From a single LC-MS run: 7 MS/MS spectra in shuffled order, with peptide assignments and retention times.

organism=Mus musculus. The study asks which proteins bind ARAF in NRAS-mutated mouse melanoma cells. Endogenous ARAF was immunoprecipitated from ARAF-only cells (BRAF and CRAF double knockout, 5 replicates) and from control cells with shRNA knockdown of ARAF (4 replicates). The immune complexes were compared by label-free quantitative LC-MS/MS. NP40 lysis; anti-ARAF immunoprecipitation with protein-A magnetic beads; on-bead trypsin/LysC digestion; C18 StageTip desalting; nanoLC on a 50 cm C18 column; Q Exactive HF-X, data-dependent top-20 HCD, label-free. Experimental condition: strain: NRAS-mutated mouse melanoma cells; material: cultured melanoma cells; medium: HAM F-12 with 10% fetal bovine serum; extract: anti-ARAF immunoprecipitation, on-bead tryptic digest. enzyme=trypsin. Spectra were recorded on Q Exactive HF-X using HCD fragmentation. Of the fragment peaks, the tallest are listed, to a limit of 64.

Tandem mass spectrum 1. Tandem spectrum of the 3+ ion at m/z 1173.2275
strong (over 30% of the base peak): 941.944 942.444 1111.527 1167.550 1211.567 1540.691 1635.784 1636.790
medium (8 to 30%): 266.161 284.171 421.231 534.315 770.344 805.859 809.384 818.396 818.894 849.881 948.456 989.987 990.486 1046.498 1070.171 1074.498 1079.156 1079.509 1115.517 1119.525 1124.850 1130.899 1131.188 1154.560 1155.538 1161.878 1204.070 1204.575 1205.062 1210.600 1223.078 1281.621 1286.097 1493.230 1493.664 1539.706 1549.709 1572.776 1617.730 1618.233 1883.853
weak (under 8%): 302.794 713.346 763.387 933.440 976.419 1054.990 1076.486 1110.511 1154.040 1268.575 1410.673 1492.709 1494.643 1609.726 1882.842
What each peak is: 266.161 = y2-H2O, 284.171 = y2, 421.231 = y3, 534.315 = y4, 763.387 = y6, 770.344 = b14²⁺, 805.859 = b15²⁺, 809.384 = y14-H2O²⁺, 818.396 = y14²⁺, 818.894 = y14²⁺ 13C, 933.440 = b18-NH3²⁺, 941.944 = b18²⁺, 942.444 = b18²⁺ 13C, 948.456 = y8, 989.987 = y18²⁺, 990.486 = b19²⁺, 1046.498 = a9, 1074.498 = b9, 1110.511 = b21-NH3²⁺, 1111.527 = y9, 1154.040 = y22²⁺, 1154.560 = b22²⁺, 1167.550 = parent-NH3³⁺, 1204.070 = b23²⁺, 1204.575 = b23²⁺ 13C, 1210.600 = y10, 1211.567 = b10, 1268.575 = b11, 1281.621 = y11, 1410.673 = y12, 1492.709 = b28²⁺, 1539.706 = b14, 1540.691 = b29-NH3²⁺, 1617.730 = b30²⁺, 1618.233 = b30²⁺ 13C, 1635.784 = y14, 1636.790 = y14 13C
Best match: FYGRNSSYVHGGVDASGKPQEAVYGQNDIHHK
ID confidence: confident
Elution time: 33.8 minutes

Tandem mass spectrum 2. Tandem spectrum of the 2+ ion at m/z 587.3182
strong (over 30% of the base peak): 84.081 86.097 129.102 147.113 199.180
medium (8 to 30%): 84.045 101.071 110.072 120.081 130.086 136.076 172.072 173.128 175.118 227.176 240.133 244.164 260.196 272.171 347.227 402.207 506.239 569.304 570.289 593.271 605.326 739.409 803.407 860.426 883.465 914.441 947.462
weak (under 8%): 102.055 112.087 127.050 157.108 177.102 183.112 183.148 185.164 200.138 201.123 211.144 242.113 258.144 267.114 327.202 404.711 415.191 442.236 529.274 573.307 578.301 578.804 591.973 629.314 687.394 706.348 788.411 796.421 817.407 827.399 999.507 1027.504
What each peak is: 86.097 = Imm-L/I, 112.087 = Imm-R-NH3, 157.108 = y1-H2O, 175.118 = y1, 199.180 = a2, 227.176 = b2, 240.133 = int(ISG-H2O), 242.113 = int(SGP), 258.144 = int(ISG), 402.207 = y7²⁺, 442.236 = y4-CH4SO, 506.239 = y4, 529.274 = y5-CH4SO, 578.804 = parent-NH3²⁺, 593.271 = y5, 706.348 = y6, 739.409 = y7-CH4SO, 803.407 = y7, 860.426 = y8, 883.465 = y9-CH4SO, 947.462 = y9, 999.507 = b10
Best match: LISGPLSPM(ox)SR
ID confidence: confident
Elution time: 47.6 minutes

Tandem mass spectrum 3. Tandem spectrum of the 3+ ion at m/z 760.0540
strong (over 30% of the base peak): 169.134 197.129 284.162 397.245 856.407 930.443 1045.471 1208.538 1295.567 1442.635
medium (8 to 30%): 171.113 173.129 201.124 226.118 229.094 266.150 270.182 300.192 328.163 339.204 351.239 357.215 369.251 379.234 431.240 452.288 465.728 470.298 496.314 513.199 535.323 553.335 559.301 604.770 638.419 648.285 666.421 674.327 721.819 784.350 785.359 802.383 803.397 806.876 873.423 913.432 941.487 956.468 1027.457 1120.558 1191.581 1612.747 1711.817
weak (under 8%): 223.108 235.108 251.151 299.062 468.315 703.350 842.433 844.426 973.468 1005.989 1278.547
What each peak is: 169.134 = int(VP-CO), 171.113 = b2, 173.129 = int(SI-CO), 197.129 = int(VP), 201.124 = int(SI), 235.108 = int(FS), 266.150 = int(PVS-H2O), 270.182 = int(IVG), 284.162 = int(PVS), 300.192 = int(VSI), 357.215 = int(SIVG), 397.245 = int(PVSI), 431.240 = y3, 465.728 = y8²⁺, 496.314 = int(PVSIV), 513.199 = int(FSYD), 553.335 = int(PVSIVG), 559.301 = y4, 604.770 = y10²⁺, 638.419 = a7, 648.285 = y11²⁺, 666.421 = b7, 674.327 = y5, 703.350 = y19³⁺, 721.819 = y12²⁺, 785.359 = y6-NH3, 802.383 = y6, 806.876 = y14²⁺, 856.407 = y15²⁺, 873.423 = y7, 930.443 = y8, 956.468 = y17²⁺, 1005.989 = y18²⁺, 1027.457 = y9-H2O, 1045.471 = y9, 1208.538 = y10, 1278.547 = y11-NH3, 1295.567 = y11, 1442.635 = y12, 1612.747 = y14, 1711.817 = y15
Best match: AVPVSIVGIFSYDGAQDQFHK
ID confidence: confident
Elution time: 83.3 minutes

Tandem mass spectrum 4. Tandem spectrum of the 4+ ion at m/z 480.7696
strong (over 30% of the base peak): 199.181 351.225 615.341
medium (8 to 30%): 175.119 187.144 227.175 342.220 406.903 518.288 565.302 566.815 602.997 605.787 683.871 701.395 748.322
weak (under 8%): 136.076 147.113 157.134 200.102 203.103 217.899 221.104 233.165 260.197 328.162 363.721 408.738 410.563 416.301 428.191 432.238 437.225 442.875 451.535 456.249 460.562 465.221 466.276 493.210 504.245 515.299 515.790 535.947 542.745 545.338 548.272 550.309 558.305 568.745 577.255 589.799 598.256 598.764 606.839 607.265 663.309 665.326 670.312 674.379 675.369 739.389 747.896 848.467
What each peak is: 175.119 = y1, 199.181 = a2, 200.102 = int(AQ), 227.175 = b2, 328.162 = int(AQQ), 363.721 = y6²⁺, 410.563 = y11³⁺, 456.249 = y12³⁺, 465.221 = int(AQQH), 504.245 = int(PPPPD), 518.288 = y9²⁺, 558.305 = y10-NH3²⁺, 565.302 = y15³⁺, 566.815 = y10²⁺, 602.997 = y16³⁺, 615.341 = y11²⁺, 683.871 = y12²⁺, 739.389 = y13-NH3²⁺, 747.896 = y13²⁺
Best match: LLAQQHPPPPDRQIPGR
ID confidence: confident
Elution time: 32.9 minutes

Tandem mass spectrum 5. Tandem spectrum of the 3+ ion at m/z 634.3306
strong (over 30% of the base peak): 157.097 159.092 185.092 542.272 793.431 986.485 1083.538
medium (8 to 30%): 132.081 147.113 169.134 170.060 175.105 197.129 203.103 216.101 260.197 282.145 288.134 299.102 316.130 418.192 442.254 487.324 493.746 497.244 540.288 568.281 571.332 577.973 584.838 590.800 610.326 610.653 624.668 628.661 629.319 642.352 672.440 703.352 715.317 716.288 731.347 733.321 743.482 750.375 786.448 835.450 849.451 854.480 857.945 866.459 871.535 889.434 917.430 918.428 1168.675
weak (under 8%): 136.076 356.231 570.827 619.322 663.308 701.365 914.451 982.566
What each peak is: 147.113 = y1, 159.092 = Imm-W, 260.197 = y2, 288.134 = a2, 316.130 = b2, 356.231 = int(KGVA), 418.192 = int(SSKD), 487.324 = y5, 584.838 = y12²⁺, 628.661 = parent-NH3³⁺, 642.352 = y13²⁺, 672.440 = y7, 716.288 = b6-NH3, 733.321 = b6, 743.482 = y8, 793.431 = y16²⁺, 857.945 = y17²⁺, 871.535 = y9, 982.566 = y10-H2O, 1168.675 = y12
Best match: WESSKDPAEQAGKGVALK
ID confidence: confident
Probable co-eluting peptide: SPPPGMGLNQNR, 2+, precursor 634.31. Ions: 185.092 = b2, 282.145 = b3, 701.365 = y6, 889.434 = y8, 986.485 = y9, 1083.538 = y10
Elution time: 34.4 minutes

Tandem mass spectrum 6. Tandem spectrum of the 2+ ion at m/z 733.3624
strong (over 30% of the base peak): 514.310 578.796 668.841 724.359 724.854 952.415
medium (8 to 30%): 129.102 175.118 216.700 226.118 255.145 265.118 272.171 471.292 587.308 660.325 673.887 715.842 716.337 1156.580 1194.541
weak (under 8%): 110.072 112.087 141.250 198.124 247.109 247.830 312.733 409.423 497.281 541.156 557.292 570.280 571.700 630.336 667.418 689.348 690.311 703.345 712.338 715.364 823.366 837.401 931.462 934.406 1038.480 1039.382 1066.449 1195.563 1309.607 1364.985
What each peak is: 112.087 = Imm-R-NH3, 175.118 = y1, 198.124 = int(PQ-CO), 226.118 = int(PQ), 255.145 = y2-NH3, 265.118 = a2, 272.171 = y2, 497.281 = y4-NH3, 514.310 = y4, 578.796 = y9-NH3²⁺, 587.308 = y9²⁺, 660.325 = y10-NH3²⁺, 668.841 = y10²⁺, 724.359 = parent-H2O²⁺, 724.854 = parent-NH3²⁺, 837.401 = b6, 931.462 = y7-NH3, 934.406 = b7-H2O, 952.415 = b7, 1066.449 = b8, 1156.580 = y9-NH3, 1194.541 = b9
Best match: EYPQYRDNKPR
ID confidence: confident
Elution time: 20.4 minutes

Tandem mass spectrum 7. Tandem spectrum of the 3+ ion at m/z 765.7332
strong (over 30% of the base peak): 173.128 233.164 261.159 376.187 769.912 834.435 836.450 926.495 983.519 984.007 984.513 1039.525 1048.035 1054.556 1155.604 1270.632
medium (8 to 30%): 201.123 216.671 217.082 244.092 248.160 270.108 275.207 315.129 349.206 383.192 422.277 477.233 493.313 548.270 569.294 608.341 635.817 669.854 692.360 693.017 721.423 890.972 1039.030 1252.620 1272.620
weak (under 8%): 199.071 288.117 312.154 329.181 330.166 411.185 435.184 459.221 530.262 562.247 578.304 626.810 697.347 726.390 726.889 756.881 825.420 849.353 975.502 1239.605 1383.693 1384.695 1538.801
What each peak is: 173.128 = a2, 201.123 = b2, 248.160 = y2, 312.154 = b3-NH3, 315.129 = int(QDA), 329.181 = b3, 330.166 = int(LES), 349.206 = y3, 569.294 = y5, 669.854 = y12²⁺, 697.347 = y6, 726.390 = y13²⁺, 726.889 = y13²⁺ 13C, 769.912 = y14²⁺, 825.420 = y15-H2O²⁺, 834.435 = y15²⁺, 890.972 = y16²⁺, 926.495 = y17²⁺, 975.502 = y18-NH3²⁺, 984.007 = y18²⁺, 984.513 = y18²⁺ 13C, 1039.030 = y19-H2O²⁺, 1039.525 = b10-NH3, 1048.035 = y19²⁺, 1538.801 = y14
Best match: TVQDALESLVARESVQGYTTK
ID confidence: confident
Probable co-eluting peptide: FLDTAFDLDAFKK, 2+, precursor 765.90. Ions: 261.159 = b2, 275.207 = y2, 376.187 = b3, 422.277 = y3, 477.233 = b4, 493.313 = y4, 548.270 = b5, 608.341 = y5, 721.423 = y6, 836.450 = y7, 983.519 = y8, 1054.556 = y9, 1155.604 = y10, 1270.632 = y11
Elution time: 76.5 minutes